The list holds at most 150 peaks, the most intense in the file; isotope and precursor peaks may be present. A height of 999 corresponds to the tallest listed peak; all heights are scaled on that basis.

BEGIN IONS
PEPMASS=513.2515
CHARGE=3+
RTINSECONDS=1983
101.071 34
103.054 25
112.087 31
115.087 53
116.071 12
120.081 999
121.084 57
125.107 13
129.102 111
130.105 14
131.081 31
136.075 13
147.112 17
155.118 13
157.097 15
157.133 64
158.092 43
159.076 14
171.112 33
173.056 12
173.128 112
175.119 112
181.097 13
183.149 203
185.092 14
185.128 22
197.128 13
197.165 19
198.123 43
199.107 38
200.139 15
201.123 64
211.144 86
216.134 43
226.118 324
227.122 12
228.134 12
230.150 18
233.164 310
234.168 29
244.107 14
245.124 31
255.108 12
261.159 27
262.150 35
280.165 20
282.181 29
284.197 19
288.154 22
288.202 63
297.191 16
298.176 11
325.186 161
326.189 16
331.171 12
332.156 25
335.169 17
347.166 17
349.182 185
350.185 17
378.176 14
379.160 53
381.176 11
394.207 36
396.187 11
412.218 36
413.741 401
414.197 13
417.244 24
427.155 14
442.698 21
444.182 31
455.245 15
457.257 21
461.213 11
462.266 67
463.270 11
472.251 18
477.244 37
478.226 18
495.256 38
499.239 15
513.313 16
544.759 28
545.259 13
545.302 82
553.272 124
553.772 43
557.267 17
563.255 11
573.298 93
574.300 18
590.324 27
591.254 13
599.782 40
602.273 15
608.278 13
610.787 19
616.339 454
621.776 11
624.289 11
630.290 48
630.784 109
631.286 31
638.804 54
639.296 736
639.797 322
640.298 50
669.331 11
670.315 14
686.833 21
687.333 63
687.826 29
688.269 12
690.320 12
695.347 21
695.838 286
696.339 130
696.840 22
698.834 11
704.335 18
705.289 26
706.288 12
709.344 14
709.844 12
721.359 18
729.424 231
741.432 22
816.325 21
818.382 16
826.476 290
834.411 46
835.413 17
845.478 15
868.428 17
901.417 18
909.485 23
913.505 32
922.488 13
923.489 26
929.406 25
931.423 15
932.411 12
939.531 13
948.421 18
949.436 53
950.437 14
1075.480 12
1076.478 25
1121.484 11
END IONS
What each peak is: 175.119 = y1 | 262.150 = y2 | 349.182 = y3 | 462.266 = y4 | 590.324 = y5 | 834.411 = y7 | 949.436 = y8 | 553.272 = y9²⁺ | 610.787 = y10²⁺ | 639.296 = y11²⁺ | 695.838 = y12²⁺ | 261.159 = b2 | 704.335 = b6 | 948.421 = b8 | 1076.478 = b9 | 638.804 = b11²⁺ | 158.092 = y1-NH3 | 245.124 = y2-NH3 | 331.171 = y3-H2O | 332.156 = y3-NH3 | 573.298 = y5-NH3 | 669.331 = y6-H2O | 670.315 = y6-NH3 | 335.169 = y6-H2O²⁺ | 931.423 = y8-H2O | 932.411 = y8-NH3 | 544.759 = y9-NH3²⁺ | 602.273 = y10-NH3²⁺ | 630.784 = y11-NH3²⁺ | 686.833 = y12-H2O²⁺ | 630.290 = b11-NH3²⁺ | 233.164 = a2 | 171.112 = internal LG | 173.056 = internal GD | 173.128 = internal LS-CO | 201.123 = internal LS | 288.154 = internal LSS | 444.182 = internal GDRD | 101.071 = imm(Q) | 112.087 = imm(R-NH3) | 120.081 = imm(F) | 121.084 = imm(F) isotope | 234.168 = a2 isotope | 350.185 = y3 isotope | 463.270 = y4 isotope | 545.259 = y9-NH3²⁺ isotope | 553.772 = y9²⁺ isotope | 574.300 = y5-NH3 isotope | 631.286 = y11-NH3²⁺ isotope | 639.797 = y11²⁺ isotope | 640.298 = y11²⁺ 2nd isotope | 696.339 = y12²⁺ isotope | 696.840 = y12²⁺ 2nd isotope | 835.413 = y7 isotope | 950.437 = y8 isotope
Proposed peptide: FLGDRDFN(-17.03)QLSSR (fair)
Neutral mass: 1536.733 Da

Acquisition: Enzyme used for proteolysis: trypsin. Data were collected on Q Exactive HF-X.